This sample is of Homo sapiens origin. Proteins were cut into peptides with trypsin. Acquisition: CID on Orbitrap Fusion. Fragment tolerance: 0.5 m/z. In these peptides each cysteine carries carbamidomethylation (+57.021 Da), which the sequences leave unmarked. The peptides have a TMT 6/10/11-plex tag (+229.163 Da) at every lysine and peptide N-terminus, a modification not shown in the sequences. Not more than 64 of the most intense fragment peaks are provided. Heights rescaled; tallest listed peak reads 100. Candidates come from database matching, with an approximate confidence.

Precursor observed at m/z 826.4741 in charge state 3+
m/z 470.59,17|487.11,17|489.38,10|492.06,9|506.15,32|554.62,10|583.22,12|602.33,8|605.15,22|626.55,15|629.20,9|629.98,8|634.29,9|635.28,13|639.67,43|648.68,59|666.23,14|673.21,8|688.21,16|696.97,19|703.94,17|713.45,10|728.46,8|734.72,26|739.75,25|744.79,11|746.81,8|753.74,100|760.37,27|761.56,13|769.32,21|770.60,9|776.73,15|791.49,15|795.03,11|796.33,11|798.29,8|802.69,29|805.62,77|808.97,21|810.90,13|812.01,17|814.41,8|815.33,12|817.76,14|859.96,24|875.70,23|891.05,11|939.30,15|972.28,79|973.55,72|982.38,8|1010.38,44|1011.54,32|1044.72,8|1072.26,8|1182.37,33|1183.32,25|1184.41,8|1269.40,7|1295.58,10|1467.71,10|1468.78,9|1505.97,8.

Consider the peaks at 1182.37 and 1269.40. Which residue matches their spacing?
Observed 87.03, residue mass 87.03, matched to serine (S).

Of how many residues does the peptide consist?
A total of 22 residues.

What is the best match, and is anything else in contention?
1. RLAAQLGAPTSPIPDSAIVNTR, 99%

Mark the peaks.
| m/z | ion |
|---|---|
| 506.15 | b8 2+ |
| 602.33 | y5 |
| 635.28 | y12 2+ |
| 639.67 | b11-H2O 2+ or b11-NH3 2+ |
| 648.68 | b11 2+ |
| 673.21 | y6 |
| 696.97 | b12 2+ |
| 734.72 | y14 2+ |
| 753.74 | b13 2+ |
| 760.37 | y7 |
| 761.56 | y7 M+1 |
| 769.32 | b5 |
| 798.29 | y16 2+ |
| 939.30 | b7 |
| 972.28 | y9 |
| 1010.38 | b8 |
| 1011.54 | b8 M+1 |
| 1044.72 | b19 2+ |
| 1182.37 | y11 |
| 1183.32 | y11 M+1 |
| 1269.40 | y12 |
| 1295.58 | b11 |
| 1467.71 | y14 |
| 1468.78 | y14 M+1 |

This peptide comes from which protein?
tRNA endonuclease ANKZF1 (ANKZF1, Q9H8Y5), residues 665 to 686.

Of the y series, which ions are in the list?
y5, y6, y7, y9, y11, y12, y14 and y16.